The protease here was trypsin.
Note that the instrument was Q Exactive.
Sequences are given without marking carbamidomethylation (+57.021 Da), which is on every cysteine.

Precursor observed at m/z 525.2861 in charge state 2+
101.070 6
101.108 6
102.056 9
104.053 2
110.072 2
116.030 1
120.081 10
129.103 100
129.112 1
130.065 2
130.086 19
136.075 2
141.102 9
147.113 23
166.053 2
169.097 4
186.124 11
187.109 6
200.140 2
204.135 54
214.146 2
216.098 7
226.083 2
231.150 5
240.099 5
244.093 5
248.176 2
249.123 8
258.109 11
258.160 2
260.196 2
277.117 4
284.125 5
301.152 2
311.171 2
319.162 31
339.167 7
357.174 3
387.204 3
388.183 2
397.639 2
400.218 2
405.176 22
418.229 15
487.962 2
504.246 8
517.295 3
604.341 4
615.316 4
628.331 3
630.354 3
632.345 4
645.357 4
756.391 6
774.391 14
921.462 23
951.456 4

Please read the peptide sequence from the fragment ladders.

Precursor (2+) at m/z 525.2861: neutral mass 1048.558 Da.

y ions in order from the C-terminus, measured from water plus a proton (19.018):
y1 147.113: +128.095 = K
y2 204.135: +57.022 = G
y3 319.162: +115.027 = D
y4 418.229: +99.067 = V
y5 517.295: +99.066 = V
y6 645.357: +128.062 = Q
y7 774.391: +129.034 = E
y8 921.462: +147.071 = F
Remainder from the last y ion to MH+: 128.10 = K

Result: KFEQVVDGK, 1048.555 Da (calculated).

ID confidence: 0.99
Fragment assignments: {"147.113": "y1", "204.135": "y2", "319.162": "y3", "418.229": "y4", "517.295": "y5", "645.357": "y6", "774.391": "y7", "921.462": "y8", "632.345": "b5", "129.103": "y1-H2O", "130.086": "y1-NH3", "186.124": "y2-H2O", "187.109": "y2-NH3", "301.152": "y3-H2O", "400.218": "y4-H2O", "628.331": "y6-NH3", "756.391": "y7-H2O", "258.160": "b2-H2O", "387.204": "b3-H2O", "388.183": "b3-NH3", "615.316": "b5-NH3", "101.108": "a1", "248.176": "a2", "240.099": "internal EQ-H2O", "249.123": "internal FE-CO", "258.109": "internal EQ", "277.117": "internal FE", "405.176": "internal FEQ", "504.246": "internal FEQV", "101.070": "imm. Q", "102.056": "imm. E", "120.081": "imm. F"}